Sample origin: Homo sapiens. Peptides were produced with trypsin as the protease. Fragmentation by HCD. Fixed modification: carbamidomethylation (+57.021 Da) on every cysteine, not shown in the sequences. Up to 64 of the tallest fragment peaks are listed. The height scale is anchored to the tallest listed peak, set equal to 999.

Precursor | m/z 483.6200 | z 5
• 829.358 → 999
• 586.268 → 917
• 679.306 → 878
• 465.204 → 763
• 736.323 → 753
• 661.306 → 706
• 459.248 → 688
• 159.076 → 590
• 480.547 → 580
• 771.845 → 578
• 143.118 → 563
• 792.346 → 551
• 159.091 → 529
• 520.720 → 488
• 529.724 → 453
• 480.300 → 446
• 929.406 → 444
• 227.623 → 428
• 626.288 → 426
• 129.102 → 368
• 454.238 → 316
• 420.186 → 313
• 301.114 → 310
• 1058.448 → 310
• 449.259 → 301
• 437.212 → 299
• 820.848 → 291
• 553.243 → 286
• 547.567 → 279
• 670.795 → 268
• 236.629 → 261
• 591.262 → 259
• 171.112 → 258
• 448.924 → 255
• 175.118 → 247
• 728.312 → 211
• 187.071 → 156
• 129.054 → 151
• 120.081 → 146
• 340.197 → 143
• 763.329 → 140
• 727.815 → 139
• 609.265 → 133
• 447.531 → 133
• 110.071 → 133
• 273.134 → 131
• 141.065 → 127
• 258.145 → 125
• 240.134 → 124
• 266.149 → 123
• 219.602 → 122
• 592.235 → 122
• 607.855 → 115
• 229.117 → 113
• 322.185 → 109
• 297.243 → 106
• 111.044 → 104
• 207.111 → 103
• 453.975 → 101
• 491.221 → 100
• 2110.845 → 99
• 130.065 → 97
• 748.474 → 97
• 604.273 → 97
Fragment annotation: immonium H (110.071); immonium F (120.081); int. GL-CO (143.118); int. DA-CO (159.076); immonium W (159.091); int. GL (171.112); y1 (175.118); int. DA (187.071); int. LD (229.117); int. SGL-H2O (240.134); int. SGL (258.145); int. DAN (301.114); y2 (322.185); y3 (459.248); y7++ (465.204); y11+++ (491.221); y8-H2O++ (520.720); y8++ (529.724); y13+++ (553.243); y9++ (586.268); precursor++++ (604.273); b7-H2O (626.288); y5 (661.306); y10-NH3++ (670.795); y10++ (679.306); y11-NH3++ (727.815); y11-NH3++ 13C (728.312); y11++ (736.323); y12-NH3++ (763.329); y12++ (771.845); y6 (792.346); y13-NH3++ (820.848); y13++ (829.358); y7 (929.406); y8 (1058.448)
Candidate sequences:
* NGQTVSGLDANWLEHMSDHFR (prob. 0.90)
Modifications: none; Mass error: -9.6 ppm; Intensity explained: 69%; Backbone bonds with an ion: 12 of 20; Protein match: Raftlin (RFTN1, Q14699); Protein positions: 307-327; Protein's organism: Homo sapiens; Precursor neutral mass: 2413.064 Da; Order taken from the database: N1-L8, S17-D18